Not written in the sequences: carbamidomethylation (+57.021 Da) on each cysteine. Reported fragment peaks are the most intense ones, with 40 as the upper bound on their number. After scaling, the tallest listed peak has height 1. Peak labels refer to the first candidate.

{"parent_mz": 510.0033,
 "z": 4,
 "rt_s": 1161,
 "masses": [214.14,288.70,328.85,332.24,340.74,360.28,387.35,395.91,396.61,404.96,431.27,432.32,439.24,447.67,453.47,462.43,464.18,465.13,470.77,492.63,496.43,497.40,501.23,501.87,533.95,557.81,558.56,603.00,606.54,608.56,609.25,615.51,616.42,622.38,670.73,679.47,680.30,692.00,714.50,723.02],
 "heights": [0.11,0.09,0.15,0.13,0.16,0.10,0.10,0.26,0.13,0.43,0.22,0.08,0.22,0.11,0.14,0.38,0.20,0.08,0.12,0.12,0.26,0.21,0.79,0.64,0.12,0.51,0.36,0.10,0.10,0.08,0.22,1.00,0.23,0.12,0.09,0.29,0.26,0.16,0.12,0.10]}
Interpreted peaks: 360.28: y3, 431.27: y4, 328.85: y6^2, 557.81: y10^2, 615.51: y11^2, 679.47: y12^2, 723.02: y13^2, 214.14: b2, 439.24: b4, 340.74: b7^2, 404.96: b8^2, 462.43: b9^2, 453.47: b9-H2O^2 or y12^3, 432.32: y4 isotope
Peptide: GRPQGPSQDSSRQPQAGQR (99%)
Theoretical neutral mass: 2035.9896 Da
Precursor error: -2.7 ppm
Matched intensity: 43%
Bonds covered: 9 of 18
Protein: Filaggrin family member 2 (Flg2, A0AAA9WWH7)
Taxon: Mus musculus

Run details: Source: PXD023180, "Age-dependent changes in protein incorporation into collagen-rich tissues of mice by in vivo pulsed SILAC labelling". Origin (species): Mus musculus. Recorded for this sample: treatment: pulsed SILAC heavy lysine diet. Proteins were cut into peptides with trypsin. Precursor fragmentation: CID. MS2 resolution: low (0.5 m/z tolerance).